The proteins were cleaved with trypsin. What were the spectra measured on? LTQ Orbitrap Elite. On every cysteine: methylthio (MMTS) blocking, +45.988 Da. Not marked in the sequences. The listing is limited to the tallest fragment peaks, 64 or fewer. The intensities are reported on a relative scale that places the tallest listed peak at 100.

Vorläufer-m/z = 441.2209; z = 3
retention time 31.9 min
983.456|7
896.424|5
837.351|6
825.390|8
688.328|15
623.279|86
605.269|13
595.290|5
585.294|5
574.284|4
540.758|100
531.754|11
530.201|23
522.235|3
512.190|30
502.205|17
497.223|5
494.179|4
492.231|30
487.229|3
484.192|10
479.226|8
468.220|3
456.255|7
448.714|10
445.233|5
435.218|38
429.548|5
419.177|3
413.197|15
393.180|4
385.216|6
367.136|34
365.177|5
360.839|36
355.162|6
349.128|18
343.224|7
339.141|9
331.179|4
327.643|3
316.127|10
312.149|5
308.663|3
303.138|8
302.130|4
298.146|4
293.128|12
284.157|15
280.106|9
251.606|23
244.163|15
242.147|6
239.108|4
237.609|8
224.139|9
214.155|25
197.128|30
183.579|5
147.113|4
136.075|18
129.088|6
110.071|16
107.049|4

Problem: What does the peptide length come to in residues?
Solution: Residues: 12.

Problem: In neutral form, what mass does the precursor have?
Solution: With 1.00728 as the proton mass, (m/z − 1.00728) × 3 = 1320.641 Da.

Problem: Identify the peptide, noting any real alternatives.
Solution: QLPSAHNENSPK
Probability correct: 99%

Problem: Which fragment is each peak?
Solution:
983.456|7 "y9+"
896.424|5 "y8+"
837.351|6 "?"
825.390|8 "y7+"
688.328|15 "y6+"
623.279|86 "?"
605.269|13 "?"
595.290|5 "?"
585.294|5 "?"
574.284|4 "y5+"
540.758|100 "y10++"
531.754|11 "y10-H2O++"
530.201|23 "?"
522.235|3 "?"
512.190|30 "?"
502.205|17 "?"
497.223|5 "?"
494.179|4 "?"
492.231|30 "y9++"
487.229|3 "b9-H2O++"
484.192|10 "?"
479.226|8 "?"
468.220|3 "?"
456.255|7 "?"
448.714|10 "y8++"
445.233|5 "?"
435.218|38 "parent-H2O+++"
429.548|5 "?"
419.177|3 "?"
413.197|15 "y7++"
393.180|4 "?"
385.216|6 "?"
367.136|34 "?"
365.177|5 "?"
360.839|36 "y10+++"
355.162|6 "?"
349.128|18 "?"
343.224|7 "?"
339.141|9 "?"
331.179|4 "?"
327.643|3 "?"
316.127|10 "?"
312.149|5 "?"
308.663|3 "b6-H2O++"
303.138|8 "?"
302.130|4 "?"
298.146|4 "?"
293.128|12 "?"
284.157|15 "?"
280.106|9 "?"
251.606|23 "?"
244.163|15 "y2+"
242.147|6 "b2+"
239.108|4 "?"
237.609|8 "?"
224.139|9 "b2-H2O+"
214.155|25 "a2+"
197.128|30 "?"
183.579|5 "?"
147.113|4 "y1+"
136.075|18 "?"
129.088|6 "?"
110.071|16 "imm(H)"
107.049|4 "?"